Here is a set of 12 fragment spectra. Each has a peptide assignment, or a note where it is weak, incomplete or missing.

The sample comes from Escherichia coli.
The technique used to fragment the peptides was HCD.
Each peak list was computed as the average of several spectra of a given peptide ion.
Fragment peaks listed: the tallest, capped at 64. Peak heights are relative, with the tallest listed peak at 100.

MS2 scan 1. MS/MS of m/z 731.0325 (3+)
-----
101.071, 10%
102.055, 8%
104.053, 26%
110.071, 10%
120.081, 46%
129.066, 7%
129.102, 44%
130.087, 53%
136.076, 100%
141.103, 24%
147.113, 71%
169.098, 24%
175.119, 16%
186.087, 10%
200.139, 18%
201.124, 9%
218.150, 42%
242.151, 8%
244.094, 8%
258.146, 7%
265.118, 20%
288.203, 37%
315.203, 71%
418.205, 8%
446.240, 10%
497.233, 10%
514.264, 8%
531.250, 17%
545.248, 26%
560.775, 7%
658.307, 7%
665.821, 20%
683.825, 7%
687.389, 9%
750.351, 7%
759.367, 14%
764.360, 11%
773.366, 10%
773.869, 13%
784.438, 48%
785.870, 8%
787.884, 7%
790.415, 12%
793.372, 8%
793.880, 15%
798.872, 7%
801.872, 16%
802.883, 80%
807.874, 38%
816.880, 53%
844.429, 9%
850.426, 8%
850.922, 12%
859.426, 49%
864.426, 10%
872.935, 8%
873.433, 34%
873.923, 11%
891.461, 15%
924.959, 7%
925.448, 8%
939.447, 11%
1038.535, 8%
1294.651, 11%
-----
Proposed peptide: AGLNEINLPELQAGSSIMPAK plus a potassium ion in place of a proton (+37.956 Da), site not determined
Certainty: 90%
Not ruled out: none
Peak labels: 101.071 -> a2 | 102.055 -> immonium E | 104.053 -> immonium M | 129.066 -> b2 | 129.102 -> y1-H2O | 130.087 -> y1-NH3 | 147.113 -> y1 | 200.139 -> y2-H2O | 201.124 -> y2-NH3 | 218.150 -> y2 | 242.151 -> b3 | 315.203 -> y3 | 446.240 -> y4 | 683.825 -> y13++ | 790.415 -> y8 | 844.429 -> y9-NH3

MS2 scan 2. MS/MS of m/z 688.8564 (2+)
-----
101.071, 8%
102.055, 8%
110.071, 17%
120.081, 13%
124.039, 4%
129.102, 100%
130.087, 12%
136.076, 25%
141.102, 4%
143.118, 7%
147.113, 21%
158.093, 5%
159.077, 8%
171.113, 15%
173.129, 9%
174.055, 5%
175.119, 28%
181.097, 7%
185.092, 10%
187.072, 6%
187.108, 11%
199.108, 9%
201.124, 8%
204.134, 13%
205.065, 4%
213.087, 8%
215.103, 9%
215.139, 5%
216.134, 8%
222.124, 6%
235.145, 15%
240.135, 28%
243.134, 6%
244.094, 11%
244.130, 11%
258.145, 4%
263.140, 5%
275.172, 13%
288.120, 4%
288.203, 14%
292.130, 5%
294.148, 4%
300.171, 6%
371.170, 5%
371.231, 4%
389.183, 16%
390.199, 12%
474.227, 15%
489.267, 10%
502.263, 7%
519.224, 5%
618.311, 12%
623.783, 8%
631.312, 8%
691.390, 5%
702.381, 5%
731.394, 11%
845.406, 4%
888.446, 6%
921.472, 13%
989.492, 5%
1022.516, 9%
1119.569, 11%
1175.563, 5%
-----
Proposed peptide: EKPTW[Trp->Kynurenin]LEVDAGK
Certainty: 99%
Not ruled out: none
Chemical formula: C61H97N15O21
Stretches of unproven order: E1-K2
Peak labels: 102.055 -> a1 | 129.102 -> y1-H2O | 130.087 -> y1-NH3 | 147.113 -> y1 | 187.108 -> y2-NH3 | 204.134 -> y2 | 240.135 -> b2-H2O | 244.094 -> int. DAG | 258.145 -> b2 | 275.172 -> y3 | 371.170 -> int. PTW[Trp->Kynurenin]-H2O | 389.183 -> int. PTW[Trp->Kynurenin] | 390.199 -> y4 | 489.267 -> y5 | 502.263 -> int. PTW[Trp->Kynurenin]L | 618.311 -> y6 | 631.312 -> int. PTW[Trp->Kynurenin]LE | 731.394 -> y7 | 888.446 -> b7 | 921.472 -> y8 | 1022.516 -> y9 | 1119.569 -> y10

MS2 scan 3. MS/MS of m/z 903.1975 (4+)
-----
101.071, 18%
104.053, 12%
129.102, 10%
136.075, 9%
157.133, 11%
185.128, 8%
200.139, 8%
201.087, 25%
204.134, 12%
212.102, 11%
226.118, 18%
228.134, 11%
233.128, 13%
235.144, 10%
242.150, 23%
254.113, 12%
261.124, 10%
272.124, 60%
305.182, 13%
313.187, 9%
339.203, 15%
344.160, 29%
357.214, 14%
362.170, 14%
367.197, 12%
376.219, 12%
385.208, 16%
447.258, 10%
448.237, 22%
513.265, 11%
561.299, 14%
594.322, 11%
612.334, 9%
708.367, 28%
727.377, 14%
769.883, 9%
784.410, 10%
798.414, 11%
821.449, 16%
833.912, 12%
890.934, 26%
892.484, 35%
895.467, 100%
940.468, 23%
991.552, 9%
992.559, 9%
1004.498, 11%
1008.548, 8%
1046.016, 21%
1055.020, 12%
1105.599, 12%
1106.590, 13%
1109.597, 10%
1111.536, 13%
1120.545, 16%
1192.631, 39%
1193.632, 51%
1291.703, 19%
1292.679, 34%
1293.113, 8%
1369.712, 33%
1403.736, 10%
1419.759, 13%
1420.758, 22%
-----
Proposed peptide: YVEVHRPLSAEEQQNVQ[Deamidated]TMPYTLPAGFTQFK
Certainty: 85%
Not ruled out: YVEVHRPLSAEEQQN[Deamidated]VQTMPYTLPAGFTQFK, probability 5%
Chemical formula: C163H245N41O50S
Stretches of unproven order: Y1-R6, P7-Q13, Q17-M19, P20-Y21, G26-K31
Peak labels, assuming the first: 101.071 -> immonium Q | 104.053 -> immonium M | 129.102 -> y1-H2O | 136.075 -> immonium Y | 226.118 -> int. PAG | 235.144 -> a2 | 339.203 -> int. LPAG | 344.160 -> int. PYT-H2O | 362.170 -> int. PYT | 448.237 -> y8++ | 727.377 -> y6 | 769.883 -> b13++ | 784.410 -> b6 | 798.414 -> y7 | 833.912 -> b14++ | 890.934 -> b15++ | 895.467 -> y8 | 940.468 -> b16++ | 1008.548 -> y9 | 1109.597 -> y10 | 1293.113 -> b22-NH3++ | 1369.712 -> y12

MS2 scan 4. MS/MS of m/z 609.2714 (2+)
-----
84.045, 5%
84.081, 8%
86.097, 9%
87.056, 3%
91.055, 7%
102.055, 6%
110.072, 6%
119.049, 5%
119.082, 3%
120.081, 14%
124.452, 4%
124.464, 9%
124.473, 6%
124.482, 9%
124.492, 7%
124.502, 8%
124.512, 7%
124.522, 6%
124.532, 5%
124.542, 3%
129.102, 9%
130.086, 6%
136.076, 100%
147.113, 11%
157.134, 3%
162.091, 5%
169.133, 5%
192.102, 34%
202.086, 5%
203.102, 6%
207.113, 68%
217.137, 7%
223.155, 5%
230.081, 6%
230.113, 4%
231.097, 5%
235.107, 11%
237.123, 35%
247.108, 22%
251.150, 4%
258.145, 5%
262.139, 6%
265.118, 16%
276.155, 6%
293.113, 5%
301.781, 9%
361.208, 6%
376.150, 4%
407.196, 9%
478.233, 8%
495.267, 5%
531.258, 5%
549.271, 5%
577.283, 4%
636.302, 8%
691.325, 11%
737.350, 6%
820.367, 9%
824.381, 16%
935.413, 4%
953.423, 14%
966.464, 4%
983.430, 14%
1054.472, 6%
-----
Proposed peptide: YTESTSAAMEK
Certainty: 99%
Not ruled out: none
Chemical formula: C50H80N12O21S
Stretches of unproven order: none
Peak labels: 84.045 -> immonium E-H2O | 84.081 -> immonium K-NH3 | 102.055 -> immonium E | 129.102 -> y1-H2O | 130.086 -> y1-NH3 | 136.076 -> immonium Y | 147.113 -> y1 | 203.102 -> int. TE-CO | 230.113 -> int. SAA | 231.097 -> int. TE | 237.123 -> a2 | 247.108 -> b2-H2O | 258.145 -> y2-H2O | 265.118 -> b2 | 276.155 -> y2 | 376.150 -> b3-H2O | 407.196 -> y3 | 478.233 -> y4 | 531.258 -> y5-H2O | 549.271 -> y5 | 636.302 -> y6 | 737.350 -> y7 | 824.381 -> y8 | 935.413 -> y9-H2O | 953.423 -> y9 | 1054.472 -> y10

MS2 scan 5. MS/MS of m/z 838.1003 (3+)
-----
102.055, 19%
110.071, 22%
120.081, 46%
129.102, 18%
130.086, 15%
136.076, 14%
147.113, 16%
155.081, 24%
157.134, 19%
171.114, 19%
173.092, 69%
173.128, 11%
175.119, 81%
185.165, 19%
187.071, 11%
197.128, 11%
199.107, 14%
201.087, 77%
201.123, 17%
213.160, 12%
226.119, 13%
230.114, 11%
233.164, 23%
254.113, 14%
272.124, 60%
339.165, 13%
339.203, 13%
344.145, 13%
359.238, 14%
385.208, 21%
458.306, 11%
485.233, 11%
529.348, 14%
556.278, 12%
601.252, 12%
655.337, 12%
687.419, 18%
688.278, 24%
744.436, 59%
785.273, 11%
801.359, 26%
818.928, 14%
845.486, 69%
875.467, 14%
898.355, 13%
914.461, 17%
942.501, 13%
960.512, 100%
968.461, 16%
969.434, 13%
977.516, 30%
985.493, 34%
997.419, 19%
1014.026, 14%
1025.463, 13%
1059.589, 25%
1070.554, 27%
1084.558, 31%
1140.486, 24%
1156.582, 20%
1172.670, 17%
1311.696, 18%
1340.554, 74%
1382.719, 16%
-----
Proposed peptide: EAAIFLPTGTQ[Deamidated]ANLVALLSHC[Carbamidomethyl]ER
Certainty: 70%
Not ruled out: EAAIFLPTGTQAN[Deamidated]LVALLSHC[Carbamidomethyl]ER, probability 25%
Peak labels, assuming the first: 102.055 -> a1 | 110.071 -> immonium H | 120.081 -> immonium F | 173.092 -> a2 | 175.119 -> y1 | 201.087 -> b2 | 254.113 -> b3-H2O | 272.124 -> b3 | 385.208 -> b4 | 601.252 -> y4 | 688.278 -> y5 | 801.359 -> y6 | 914.461 -> y7 | 968.461 -> y8-NH3 | 985.493 -> y8 | 1084.558 -> y9 | 1311.696 -> y11 | 1382.719 -> y12

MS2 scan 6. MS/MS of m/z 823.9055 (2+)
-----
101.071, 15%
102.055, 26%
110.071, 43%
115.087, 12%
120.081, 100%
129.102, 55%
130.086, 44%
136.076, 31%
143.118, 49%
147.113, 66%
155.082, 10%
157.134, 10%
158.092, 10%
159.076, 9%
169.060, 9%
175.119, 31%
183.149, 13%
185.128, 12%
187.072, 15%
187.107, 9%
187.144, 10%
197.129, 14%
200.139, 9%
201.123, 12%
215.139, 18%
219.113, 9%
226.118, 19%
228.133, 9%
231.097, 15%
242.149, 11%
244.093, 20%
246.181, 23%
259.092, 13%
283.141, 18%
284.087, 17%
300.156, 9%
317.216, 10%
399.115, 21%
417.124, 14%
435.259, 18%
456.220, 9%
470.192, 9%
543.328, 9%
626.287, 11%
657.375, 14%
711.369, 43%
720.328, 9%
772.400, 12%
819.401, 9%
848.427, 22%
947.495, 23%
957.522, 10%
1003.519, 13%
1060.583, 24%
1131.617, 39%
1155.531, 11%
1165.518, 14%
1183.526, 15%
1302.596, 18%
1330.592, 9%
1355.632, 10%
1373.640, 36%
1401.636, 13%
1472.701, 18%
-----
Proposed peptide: EEFGGELIDGGPWLK
Certainty: 85%
Not ruled out: something unlisted, probability 15%
Chemical formula: C76H111N17O24
Stretches of unproven order: F3-I8, P12-L14
Peak labels: 102.055 -> a1 | 120.081 -> immonium F | 129.102 -> y1-H2O | 130.086 -> y1-NH3 | 147.113 -> y1 | 231.097 -> a2 | 244.093 -> int. GGE | 259.092 -> b2 | 300.156 -> int. GEL | 543.328 -> y4 | 657.375 -> y6 | 772.400 -> y7 | 1183.526 -> b12-H2O

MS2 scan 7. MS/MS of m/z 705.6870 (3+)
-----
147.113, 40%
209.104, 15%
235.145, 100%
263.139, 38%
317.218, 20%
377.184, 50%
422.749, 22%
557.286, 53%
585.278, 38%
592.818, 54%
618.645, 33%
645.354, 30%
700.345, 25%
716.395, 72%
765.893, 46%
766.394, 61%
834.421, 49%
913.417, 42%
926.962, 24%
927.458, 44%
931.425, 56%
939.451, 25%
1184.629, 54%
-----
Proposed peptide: YVNAHGTSTPAGDKAEAQAVK
Certainty: 99%
Not ruled out: none
Chemical formula: C90H143N27O32
Stretches of unproven order: Y1-V2, G6-T9, P10-D13, E16-Q18, A19-V20
Peak labels: 147.113 -> y1 | 209.104 -> int. AH | 235.145 -> a2 | 263.139 -> b2 | 317.218 -> y3 | 377.184 -> b3 | 422.749 -> y8++ | 557.286 -> a5 | 585.278 -> b5 | 592.818 -> y12++ | 645.354 -> y6 | 716.395 -> y7 | 765.893 -> y16++ | 766.394 -> y16++ isotope | 834.421 -> y17++ | 913.417 -> b9-H2O | 926.962 -> y19++ | 927.458 -> y19++ isotope | 931.425 -> b9 | 1184.629 -> y12

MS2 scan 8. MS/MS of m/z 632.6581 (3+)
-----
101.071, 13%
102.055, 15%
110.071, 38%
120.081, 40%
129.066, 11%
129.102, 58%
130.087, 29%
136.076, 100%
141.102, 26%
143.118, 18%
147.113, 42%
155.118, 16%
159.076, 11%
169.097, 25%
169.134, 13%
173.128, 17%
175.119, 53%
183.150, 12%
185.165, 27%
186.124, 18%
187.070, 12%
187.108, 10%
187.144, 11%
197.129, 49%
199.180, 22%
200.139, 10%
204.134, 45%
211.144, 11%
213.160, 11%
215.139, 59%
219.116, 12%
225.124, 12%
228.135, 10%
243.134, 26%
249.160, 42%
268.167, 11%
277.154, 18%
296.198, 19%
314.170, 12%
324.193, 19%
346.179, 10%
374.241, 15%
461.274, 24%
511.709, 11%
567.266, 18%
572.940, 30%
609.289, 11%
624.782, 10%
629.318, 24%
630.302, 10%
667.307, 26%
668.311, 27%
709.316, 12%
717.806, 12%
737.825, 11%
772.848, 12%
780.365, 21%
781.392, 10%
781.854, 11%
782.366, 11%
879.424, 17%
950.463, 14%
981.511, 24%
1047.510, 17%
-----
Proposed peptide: ELVADDTTNTVYISGIGK
Certainty: 90%
Not ruled out: none
Chemical formula: C82H134N20O31
Stretches of unproven order: E1-L2, V3-I13, G15-I16
Peak labels: 102.055 -> a1 | 129.102 -> y1-H2O | 130.087 -> y1-NH3 | 136.076 -> immonium Y | 147.113 -> y1 | 186.124 -> y2-H2O | 187.108 -> y2-NH3 | 204.134 -> y2 | 215.139 -> a2 | 225.124 -> b2-H2O | 228.135 -> int. GIG | 243.134 -> b2 | 324.193 -> b3-H2O | 374.241 -> y4 | 461.274 -> y5

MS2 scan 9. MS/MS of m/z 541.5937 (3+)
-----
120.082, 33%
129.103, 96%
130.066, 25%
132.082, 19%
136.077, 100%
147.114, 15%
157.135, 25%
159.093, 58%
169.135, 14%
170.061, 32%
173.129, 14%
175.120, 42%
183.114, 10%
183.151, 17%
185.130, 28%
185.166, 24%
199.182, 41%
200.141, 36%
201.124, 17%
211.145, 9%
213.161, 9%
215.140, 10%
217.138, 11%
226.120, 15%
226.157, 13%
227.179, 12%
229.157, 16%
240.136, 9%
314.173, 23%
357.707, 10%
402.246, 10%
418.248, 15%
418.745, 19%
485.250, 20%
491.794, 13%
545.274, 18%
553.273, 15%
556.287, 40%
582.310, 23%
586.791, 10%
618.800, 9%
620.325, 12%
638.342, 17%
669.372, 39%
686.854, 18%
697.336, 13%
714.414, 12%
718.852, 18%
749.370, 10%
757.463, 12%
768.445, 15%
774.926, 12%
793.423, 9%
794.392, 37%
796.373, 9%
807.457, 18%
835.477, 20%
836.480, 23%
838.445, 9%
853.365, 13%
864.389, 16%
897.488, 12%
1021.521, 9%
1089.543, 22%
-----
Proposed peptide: WSLM[Oxidation]PKDESMNIR
Certainty: 99%
Not ruled out: none
Chemical formula: C69H111N19O22S2
Stretches of unproven order: S2-L3, P5-K6, S9-M10, N11-I12
Peak labels: 159.093 -> immonium W | 175.120 -> y1 | 402.246 -> y3 | 545.274 -> y9++ | 586.791 -> y10-CH4SO++ | 618.800 -> y10++ | 620.325 -> y5 | 686.854 -> y12-CH4SO++ | 718.852 -> y12++ | 749.370 -> y6 | 864.389 -> y7 | 1089.543 -> y9

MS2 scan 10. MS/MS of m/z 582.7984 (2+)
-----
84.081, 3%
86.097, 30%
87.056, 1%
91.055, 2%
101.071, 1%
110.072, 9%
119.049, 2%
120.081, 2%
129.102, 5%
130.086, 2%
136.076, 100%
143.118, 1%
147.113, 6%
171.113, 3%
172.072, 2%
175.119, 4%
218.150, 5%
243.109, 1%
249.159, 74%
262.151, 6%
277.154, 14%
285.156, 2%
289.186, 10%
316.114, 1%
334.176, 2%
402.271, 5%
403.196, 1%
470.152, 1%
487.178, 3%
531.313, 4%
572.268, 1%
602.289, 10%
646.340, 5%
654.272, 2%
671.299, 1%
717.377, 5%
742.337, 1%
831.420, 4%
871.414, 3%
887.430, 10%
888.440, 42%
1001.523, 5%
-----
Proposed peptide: YLGNADEIAAK
Certainty: 99%
Not ruled out: none
Chemical formula: C51H81N13O18
Stretches of unproven order: none
Peak labels: 84.081 -> immonium K-NH3 | 86.097 -> immonium L/I | 87.056 -> immonium N | 129.102 -> y1-H2O | 130.086 -> y1-NH3 | 136.076 -> immonium Y | 143.118 -> int. LG-CO | 147.113 -> y1 | 171.113 -> int. LG | 172.072 -> int. GN | 218.150 -> y2 | 243.109 -> int. GNA | 249.159 -> a2 | 277.154 -> b2 | 285.156 -> int. LGN | 289.186 -> y3 | 316.114 -> int. ADE | 334.176 -> b3 | 402.271 -> y4 | 531.313 -> y5 | 646.340 -> y6 | 717.377 -> y7 | 831.420 -> y8 | 871.414 -> y9-NH3 | 888.440 -> y9 | 1001.523 -> y10

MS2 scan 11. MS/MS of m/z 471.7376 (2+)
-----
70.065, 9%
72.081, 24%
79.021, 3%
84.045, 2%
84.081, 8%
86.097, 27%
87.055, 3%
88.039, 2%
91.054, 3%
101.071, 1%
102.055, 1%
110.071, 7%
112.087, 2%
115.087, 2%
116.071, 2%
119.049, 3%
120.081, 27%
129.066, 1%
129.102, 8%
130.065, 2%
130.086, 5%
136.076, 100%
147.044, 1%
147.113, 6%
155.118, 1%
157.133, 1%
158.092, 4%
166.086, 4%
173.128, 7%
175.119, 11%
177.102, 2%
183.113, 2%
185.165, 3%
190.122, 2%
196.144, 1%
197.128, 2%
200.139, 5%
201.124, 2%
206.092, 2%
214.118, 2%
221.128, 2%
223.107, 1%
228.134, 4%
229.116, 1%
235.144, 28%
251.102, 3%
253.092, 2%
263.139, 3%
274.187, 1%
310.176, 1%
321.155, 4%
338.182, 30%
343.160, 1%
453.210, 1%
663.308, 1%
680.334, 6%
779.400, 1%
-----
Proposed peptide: YVNLDYR
Certainty: 99%
Not ruled out: none
Chemical formula: C43H63N11O13
Stretches of unproven order: N3-L4
Peak labels: 72.081 -> immonium V | 86.097 -> immonium L/I | 87.055 -> immonium N | 88.039 -> immonium D | 112.087 -> immonium R-NH3 | 136.076 -> immonium Y | 158.092 -> y1-NH3 | 175.119 -> y1 | 200.139 -> int. NL-CO | 201.124 -> int. LD-CO | 214.118 -> int. VN | 228.134 -> int. NL | 229.116 -> int. LD | 235.144 -> a2 | 263.139 -> b2 | 321.155 -> y2-NH3 | 338.182 -> y2 | 343.160 -> int. NLD | 453.210 -> y3 | 663.308 -> y5-NH3 | 680.334 -> y5 | 779.400 -> y6

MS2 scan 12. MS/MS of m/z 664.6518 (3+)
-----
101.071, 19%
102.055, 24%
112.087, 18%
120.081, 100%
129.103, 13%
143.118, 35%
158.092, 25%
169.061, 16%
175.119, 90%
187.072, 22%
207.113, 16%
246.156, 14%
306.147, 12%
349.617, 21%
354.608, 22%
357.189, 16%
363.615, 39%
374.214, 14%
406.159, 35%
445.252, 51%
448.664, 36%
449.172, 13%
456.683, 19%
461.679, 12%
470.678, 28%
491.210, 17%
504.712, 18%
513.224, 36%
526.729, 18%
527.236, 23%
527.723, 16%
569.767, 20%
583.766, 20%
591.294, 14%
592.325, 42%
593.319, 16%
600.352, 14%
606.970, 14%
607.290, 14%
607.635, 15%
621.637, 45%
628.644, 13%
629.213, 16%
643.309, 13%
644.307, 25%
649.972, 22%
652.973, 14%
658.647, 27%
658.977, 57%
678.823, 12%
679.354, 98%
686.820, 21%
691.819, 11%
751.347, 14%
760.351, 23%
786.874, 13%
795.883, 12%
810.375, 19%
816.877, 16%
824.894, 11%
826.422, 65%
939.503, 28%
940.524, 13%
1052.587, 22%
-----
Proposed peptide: EGINC[Carbamidomethyl]NLTLLFSFAQAR with a potassium ion in place of a proton (+37.956 Da) (unlocalised)
Certainty: 99%
Not ruled out: none
Peak labels: 101.071 -> immonium Q | 112.087 -> immonium R-NH3 | 120.081 -> immonium F | 158.092 -> y1-NH3 | 175.119 -> y1 | 246.156 -> y2 | 306.147 -> int. SFA | 357.189 -> y3-NH3 | 374.214 -> y3 | 445.252 -> y4 | 592.325 -> y5 | 593.319 -> y5 isotope | 658.647 -> prec-H2O+++ | 658.977 -> prec-NH3+++ | 679.354 -> y6 | 826.422 -> y7 | 939.503 -> y8 | 1052.587 -> y9